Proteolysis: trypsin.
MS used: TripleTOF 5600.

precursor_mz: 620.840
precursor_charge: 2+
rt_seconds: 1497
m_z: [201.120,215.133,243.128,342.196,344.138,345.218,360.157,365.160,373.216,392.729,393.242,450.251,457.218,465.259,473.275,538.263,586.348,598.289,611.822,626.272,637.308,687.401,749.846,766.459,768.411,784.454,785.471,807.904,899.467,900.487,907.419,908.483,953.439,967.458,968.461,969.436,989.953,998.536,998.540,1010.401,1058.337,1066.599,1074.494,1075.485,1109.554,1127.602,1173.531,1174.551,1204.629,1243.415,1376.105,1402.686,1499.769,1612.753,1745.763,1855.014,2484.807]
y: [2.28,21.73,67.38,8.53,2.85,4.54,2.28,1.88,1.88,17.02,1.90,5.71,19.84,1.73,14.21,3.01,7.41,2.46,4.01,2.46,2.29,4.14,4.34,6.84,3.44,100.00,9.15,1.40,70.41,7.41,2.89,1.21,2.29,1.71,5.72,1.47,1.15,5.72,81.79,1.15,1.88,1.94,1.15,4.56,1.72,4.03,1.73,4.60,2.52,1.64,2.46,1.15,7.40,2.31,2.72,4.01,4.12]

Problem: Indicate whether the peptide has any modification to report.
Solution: No, none to report.

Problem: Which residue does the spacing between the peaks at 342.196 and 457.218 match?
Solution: Spacing 115.022 -> aspartate (D), residue mass 115.027.

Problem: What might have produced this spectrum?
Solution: LEVDPTIQAVR
ID confidence: almost certain

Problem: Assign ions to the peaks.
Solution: 215.133 a2 | 243.128 b2 | 342.196 b3 | 344.138 int EVD | 345.218 y3 | 392.729 y7^2 | 450.251 y8^2 | 457.218 b4 | 473.275 y4 | 586.348 y5 | 611.822 prec-18^2 | 637.308 b6-18 | 687.401 y6 | 766.459 y7-18 | 768.411 b7 | 784.454 y7 | 785.471 y7 M+1 | 899.467 y8 | 967.458 b9 | 998.540 y9 | 1109.554 y10-18 | 1127.602 y10

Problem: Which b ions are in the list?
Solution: b2, b3, b4, b7 and b9.

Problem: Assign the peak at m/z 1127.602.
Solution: m/z 1127.602: y10, the last 10 residues (EVDPTIQAVR), charge 1+.

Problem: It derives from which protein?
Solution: Keratin, type II cytoskeletal 8 (Cadr_000016782, A0A5N4DFW6), residues 84 to 94.

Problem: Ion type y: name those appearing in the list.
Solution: y3, y4, y5, y6, y7, y8, y9 and y10.